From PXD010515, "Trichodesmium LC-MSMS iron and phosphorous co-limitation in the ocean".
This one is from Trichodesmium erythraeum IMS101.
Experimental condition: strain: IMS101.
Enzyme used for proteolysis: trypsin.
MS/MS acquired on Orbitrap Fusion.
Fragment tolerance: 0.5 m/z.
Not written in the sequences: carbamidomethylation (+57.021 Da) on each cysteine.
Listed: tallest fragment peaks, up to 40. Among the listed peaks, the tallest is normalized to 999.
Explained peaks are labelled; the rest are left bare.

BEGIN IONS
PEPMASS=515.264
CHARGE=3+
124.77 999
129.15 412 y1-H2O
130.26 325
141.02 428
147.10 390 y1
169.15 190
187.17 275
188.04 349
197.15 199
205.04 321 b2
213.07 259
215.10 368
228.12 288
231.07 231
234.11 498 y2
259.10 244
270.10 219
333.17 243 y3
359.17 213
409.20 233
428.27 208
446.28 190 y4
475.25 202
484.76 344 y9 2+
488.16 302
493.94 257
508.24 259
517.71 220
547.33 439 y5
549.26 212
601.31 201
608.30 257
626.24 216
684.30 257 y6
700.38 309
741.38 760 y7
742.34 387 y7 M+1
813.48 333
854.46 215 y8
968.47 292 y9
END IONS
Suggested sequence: GM(ox)EELNIGHTIVSK
Chance of being right: 99%
Modifications: oxidation on M2 | Molecular formula: C65H110N18O23S | Protein: Pyridoxine 5'-phosphate synthase (pdxJ, Q10X41) | Position in protein: 206-219